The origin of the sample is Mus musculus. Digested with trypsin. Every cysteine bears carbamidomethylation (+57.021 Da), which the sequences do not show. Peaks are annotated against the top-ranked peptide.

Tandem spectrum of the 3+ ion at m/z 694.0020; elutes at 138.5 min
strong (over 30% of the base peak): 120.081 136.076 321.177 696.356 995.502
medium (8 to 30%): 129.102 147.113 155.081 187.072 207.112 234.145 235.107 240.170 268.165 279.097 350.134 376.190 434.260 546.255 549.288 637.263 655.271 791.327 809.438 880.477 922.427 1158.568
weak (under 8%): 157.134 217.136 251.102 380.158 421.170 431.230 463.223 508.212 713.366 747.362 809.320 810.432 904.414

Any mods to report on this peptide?
The answer is no.

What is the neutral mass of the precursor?
From (m/z − 1.00728) × 3 we get 2078.984 Da.

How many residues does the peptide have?
Its length is 19 residues.

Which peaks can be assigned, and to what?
[(147.11, "y1"), (234.15, "y2"), (321.18, "y3"), (434.26, "y4"), (549.29, "y5"), (696.36, "y6"), (809.44, "y7"), (880.48, "y8"), (995.50, "y9"), (1158.57, "y10"), (713.37, "y13^2"), (235.11, "b2"), (421.17, "b4"), (655.27, "b6"), (922.43, "b9"), (129.10, "y1-H2O"), (637.26, "b6-H2O"), (904.41, "b9-H2O"), (207.11, "a2"), (155.08, "internal PG"), (187.07, "internal GE"), (251.10, "internal YD-CO"), (268.17, "internal PGI"), (279.10, "internal YD"), (350.13, "internal YDA"), (431.23, "internal PGIY"), (546.26, "internal PGIYD"), (120.08, "imm F"), (136.08, "imm Y")]

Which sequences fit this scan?
YAGESFPGIYDALFDISSK, 0.99

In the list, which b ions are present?
b2, b4, b6 and b9.

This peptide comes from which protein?
Glutamate carboxypeptidase 2 (Folh1, O35409), residues 702 to 720.

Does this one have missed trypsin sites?
No missed cleavages.

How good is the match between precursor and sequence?
Computed m/z 694.0018, giving +0.2 ppm error.